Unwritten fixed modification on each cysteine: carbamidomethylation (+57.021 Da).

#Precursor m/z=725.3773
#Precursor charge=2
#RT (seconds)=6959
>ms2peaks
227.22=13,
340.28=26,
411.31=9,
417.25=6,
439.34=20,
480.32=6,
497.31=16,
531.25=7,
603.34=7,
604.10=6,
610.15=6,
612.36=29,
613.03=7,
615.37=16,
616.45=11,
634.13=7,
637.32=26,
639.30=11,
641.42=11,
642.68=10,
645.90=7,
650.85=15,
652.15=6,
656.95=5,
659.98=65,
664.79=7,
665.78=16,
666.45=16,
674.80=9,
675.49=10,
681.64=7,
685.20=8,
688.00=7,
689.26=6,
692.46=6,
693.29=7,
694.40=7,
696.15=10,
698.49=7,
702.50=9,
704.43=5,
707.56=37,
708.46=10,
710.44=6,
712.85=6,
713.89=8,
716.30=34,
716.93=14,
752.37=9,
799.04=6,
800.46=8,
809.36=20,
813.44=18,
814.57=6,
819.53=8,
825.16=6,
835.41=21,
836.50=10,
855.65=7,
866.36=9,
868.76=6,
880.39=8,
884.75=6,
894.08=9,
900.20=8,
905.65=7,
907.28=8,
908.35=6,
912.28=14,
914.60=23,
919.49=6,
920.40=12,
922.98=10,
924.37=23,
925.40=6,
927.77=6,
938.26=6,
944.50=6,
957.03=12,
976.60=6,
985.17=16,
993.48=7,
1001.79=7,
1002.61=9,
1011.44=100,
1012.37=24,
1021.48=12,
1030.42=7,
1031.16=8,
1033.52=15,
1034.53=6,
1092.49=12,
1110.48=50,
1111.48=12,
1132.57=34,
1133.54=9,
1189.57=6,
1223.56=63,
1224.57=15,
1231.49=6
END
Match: IILVSDGDPTVGEL plus a sodium ion in place of a proton (+21.982 Da), site not determined - fairly high
Source protein: Inter-alpha-trypsin inhibitor heavy chain H2 (ITIH2, P19823)
Species: Homo sapiens
Precursor neutral mass: 1448.740 Da
Fragment annotation:
1011.44: y10
1223.56: y12
1110.48: y11
1132.57: b11
716.30: precursor-H2O^2
340.28: b3
1012.37: y10 13C
924.37: y9
835.41: b8
439.34: b4
809.36: y8
615.37: y6
1224.57: y12 13C
1033.52: b10
227.22: b2
1111.48: y11 13C
1092.49: y11-H2O
641.42: b6
836.50: b8 13C
752.37: y7
411.31: a4
1133.54: b11 13C
698.49: b7
993.48: y10-H2O
417.25: y4
925.40: y9 13C
1034.53: b10 13C
1189.57: b12

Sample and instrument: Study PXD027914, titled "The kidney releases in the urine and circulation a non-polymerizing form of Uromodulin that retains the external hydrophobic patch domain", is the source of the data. Species: Homo sapiens. Conditions of this sample: method: Orbitrap Fusion Lumos, chymotrypsin digest, CID. The peptides result from digestion with chymotrypsin. Precursors were fragmented using CID. Fragment masses are of low resolution, good to about 0.5 m/z.